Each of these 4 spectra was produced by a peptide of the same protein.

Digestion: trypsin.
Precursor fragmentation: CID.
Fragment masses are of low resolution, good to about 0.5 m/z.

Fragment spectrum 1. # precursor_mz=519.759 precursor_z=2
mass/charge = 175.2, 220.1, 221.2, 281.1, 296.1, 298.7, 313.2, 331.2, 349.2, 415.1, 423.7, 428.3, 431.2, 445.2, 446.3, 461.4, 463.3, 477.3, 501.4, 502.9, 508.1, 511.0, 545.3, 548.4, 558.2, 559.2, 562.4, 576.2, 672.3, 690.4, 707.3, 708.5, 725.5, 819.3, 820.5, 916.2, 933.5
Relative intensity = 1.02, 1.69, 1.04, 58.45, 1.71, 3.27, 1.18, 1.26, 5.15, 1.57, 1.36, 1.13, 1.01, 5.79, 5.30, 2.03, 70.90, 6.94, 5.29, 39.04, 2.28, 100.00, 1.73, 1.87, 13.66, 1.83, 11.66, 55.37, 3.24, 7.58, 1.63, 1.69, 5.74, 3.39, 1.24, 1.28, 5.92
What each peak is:
* 349.2 = y3
* 445.2 = y4-H2O
* 463.3 = y4
* 477.3 = b4
* 511.0 = precursor-H2O 2+
* 558.2 = b5-H2O
* 559.2 = b5-H2O M+1
* 562.4 = y5
* 576.2 = b5
* 672.3 = b6-H2O
* 690.4 = b6
* 725.5 = y6
* 819.3 = b7
* 933.5 = b8
Interpretation: ISIYVNENS [0.99]

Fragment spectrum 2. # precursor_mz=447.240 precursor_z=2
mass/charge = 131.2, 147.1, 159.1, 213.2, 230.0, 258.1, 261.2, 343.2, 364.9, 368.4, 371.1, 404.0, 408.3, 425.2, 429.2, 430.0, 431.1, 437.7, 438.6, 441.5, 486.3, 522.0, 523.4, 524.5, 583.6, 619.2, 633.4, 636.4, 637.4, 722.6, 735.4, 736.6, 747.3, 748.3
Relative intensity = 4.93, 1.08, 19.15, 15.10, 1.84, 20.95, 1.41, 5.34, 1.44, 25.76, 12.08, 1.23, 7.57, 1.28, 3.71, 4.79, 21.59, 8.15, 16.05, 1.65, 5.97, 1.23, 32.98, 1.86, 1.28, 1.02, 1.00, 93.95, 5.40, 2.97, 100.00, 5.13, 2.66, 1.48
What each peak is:
* 131.2 = a2
* 159.1 = b2
* 258.1 = b3
* 261.2 = y2
* 368.4 = y6 2+
* 371.1 = b4
* 408.3 = y3
* 438.6 = precursor-H2O 2+
* 486.3 = b5
* 523.4 = y4
* 524.5 = y4 M+1
* 633.4 = b6
* 636.4 = y5
* 637.4 = y5 M+1
* 735.4 = y6
* 736.6 = y6 M+1
* 747.3 = b7
* 748.3 = b7 M+1
Interpretation: SAVIDFNK [0.99]

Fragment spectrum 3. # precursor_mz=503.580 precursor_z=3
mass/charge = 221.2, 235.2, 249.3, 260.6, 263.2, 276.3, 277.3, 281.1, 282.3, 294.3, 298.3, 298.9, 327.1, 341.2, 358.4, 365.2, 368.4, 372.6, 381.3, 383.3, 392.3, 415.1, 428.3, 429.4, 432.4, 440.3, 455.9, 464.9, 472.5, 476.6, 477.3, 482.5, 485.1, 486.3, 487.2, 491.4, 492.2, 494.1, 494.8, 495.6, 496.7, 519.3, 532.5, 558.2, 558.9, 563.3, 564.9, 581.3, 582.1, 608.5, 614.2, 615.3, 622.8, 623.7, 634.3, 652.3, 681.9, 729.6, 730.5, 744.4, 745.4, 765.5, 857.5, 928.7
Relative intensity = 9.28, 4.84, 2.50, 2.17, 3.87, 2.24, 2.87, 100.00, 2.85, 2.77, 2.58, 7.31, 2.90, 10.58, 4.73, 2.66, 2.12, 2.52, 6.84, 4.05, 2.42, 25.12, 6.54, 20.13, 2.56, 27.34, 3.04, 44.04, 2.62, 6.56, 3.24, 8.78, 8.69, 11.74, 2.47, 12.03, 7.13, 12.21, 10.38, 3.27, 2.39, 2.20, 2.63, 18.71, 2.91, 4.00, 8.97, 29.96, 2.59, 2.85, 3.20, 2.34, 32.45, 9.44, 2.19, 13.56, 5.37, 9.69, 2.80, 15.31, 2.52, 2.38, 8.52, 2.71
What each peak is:
* 294.3 = y2
* 381.3 = y3
* 383.3 = y7 2+
* 429.4 = b7 2+
* 464.9 = b8 2+
* 486.3 = b4
* 487.2 = b4 M+1
* 491.4 = b9-H2O 2+
* 563.3 = y5-H2O
* 564.9 = b10 2+
* 581.3 = y5
* 608.5 = b11 2+
* 652.3 = y6
* 681.9 = b12 2+
* 744.4 = b6
* 745.4 = b6 M+1
* 765.5 = y7
* 857.5 = b7
Interpretation: RSELEELAAESM(ox)K [0.99]

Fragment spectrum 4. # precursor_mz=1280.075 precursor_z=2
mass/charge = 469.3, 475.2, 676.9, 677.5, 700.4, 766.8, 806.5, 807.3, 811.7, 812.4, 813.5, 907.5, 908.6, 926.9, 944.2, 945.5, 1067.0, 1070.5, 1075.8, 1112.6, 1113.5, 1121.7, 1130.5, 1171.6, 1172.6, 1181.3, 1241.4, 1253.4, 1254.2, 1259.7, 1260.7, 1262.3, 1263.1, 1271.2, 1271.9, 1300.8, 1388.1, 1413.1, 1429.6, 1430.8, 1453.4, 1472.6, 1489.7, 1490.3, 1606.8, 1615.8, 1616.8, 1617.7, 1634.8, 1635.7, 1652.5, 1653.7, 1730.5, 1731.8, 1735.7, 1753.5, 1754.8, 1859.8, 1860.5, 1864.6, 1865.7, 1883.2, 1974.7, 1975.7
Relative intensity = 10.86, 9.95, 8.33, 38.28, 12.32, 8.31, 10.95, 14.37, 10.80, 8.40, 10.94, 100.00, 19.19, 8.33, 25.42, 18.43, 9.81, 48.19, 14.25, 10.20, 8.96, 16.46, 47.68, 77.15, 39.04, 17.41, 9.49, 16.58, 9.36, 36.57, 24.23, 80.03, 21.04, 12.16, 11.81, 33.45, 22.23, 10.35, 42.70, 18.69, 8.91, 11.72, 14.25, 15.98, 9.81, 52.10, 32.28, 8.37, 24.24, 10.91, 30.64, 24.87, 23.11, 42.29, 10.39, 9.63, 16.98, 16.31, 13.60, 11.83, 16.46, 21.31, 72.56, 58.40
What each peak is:
* 469.3 = b4-H2O
* 475.2 = y5
* 677.5 = y7
* 700.4 = b6
* 806.5 = y8
* 907.5 = y9
* 908.6 = y9 M+1
* 944.2 = b8
* 1070.5 = y10
* 1112.6 = b10-H2O
* 1130.5 = b10
* 1171.6 = y11
* 1172.6 = y11 M+1
* 1241.4 = b11-H2O
* 1259.7 = b11
* 1260.7 = b11 M+1
* 1271.2 = precursor-H2O 2+
* 1271.9 = precursor-NH3 2+
* 1300.8 = y12
* 1429.6 = y13
* 1430.8 = y13 M+1
* 1472.6 = b13-NH3
* 1489.7 = b13
* 1615.8 = y15
* 1616.8 = y15 M+1
* 1652.5 = b14
* 1653.7 = b14 M+1
* 1730.5 = y16
* 1735.7 = b15-H2O
* 1859.8 = y17
* 1865.7 = b16-NH3
Interpretation: AQTWVNEDGEEETYTETTTIGGK [0.99]

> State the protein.
ABC-type glycerol-3-phosphate transport system, substrate-binding protein (SAMN02745229_00490, A0A1M5T5D0, Butyrivibrio fibrisolvens).

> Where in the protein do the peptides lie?
SAVIDFNK (355-362), RSELEELAAESMK (649-661), AQTWVNEDGEEETYTETTTIGGK (662-684), ISIYVNENS (745-753).

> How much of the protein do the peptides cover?
Covered residues: 53/753 (7%).